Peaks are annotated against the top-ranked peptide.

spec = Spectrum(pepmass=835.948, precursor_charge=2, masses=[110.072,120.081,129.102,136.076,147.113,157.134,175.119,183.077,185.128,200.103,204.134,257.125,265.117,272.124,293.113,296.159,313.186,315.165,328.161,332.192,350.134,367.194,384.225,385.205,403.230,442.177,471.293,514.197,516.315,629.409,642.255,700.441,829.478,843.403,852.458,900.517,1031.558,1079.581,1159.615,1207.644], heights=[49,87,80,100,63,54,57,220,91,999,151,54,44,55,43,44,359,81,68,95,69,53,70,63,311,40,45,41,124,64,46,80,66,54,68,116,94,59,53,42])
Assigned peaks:
147.113,y1+
204.134,y2+
332.192,y3+
403.230,y4+
516.315,y5+
700.441,y7+
829.478,y8+
900.517,y9+
1031.558,y10+
1159.615,y11+
200.103,b2+
313.186,b3+
384.225,b4+
129.102,y1-H2O+
315.165,y3-NH3+
183.077,b2-NH3+
296.159,b3-NH3+
367.194,b4-NH3+
157.134,IA-CO internal
185.128,IA internal
257.125,QQ internal
272.124,AEA internal
328.161,AQQ internal
385.205,AEAL internal
Best candidate: AQIAQQMAEALIAQGK [99%]
PTMs: none | Formula: C71H123N21O23S | Calculated monoisotopic mass: 1669.8821 Da | Explained intensity: 79% | Bond coverage: 13 of 15 | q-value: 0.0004 | Measured neutral mass: 1669.881 Da | Order taken from the database: A1-Q2, A10-L11

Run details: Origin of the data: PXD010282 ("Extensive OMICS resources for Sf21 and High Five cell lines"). The study covers Spodoptera frugiperda and Trichoplusia ni. Cell pellets lysed by sonication in RapiGest, reduced/alkylated, TCA precipitated, LysC/trypsin digested, HLB desalted, offline high-pH RP fractionation into 10 pooled fractions; nanoLC-MS/MS DDA HCD on Orbitrap Fusion Lumos. Recorded for this sample: strain: Sf21; material: cells; extract: tryptic peptides, high pH reversed-phase prefractionated; method: MaxQuant Andromeda peak list, HCD FTMS. For digestion, trypsin was used. These are deconvoluted peaks, so an ion of higher charge, the precursor included, can appear at its 1+ m/z.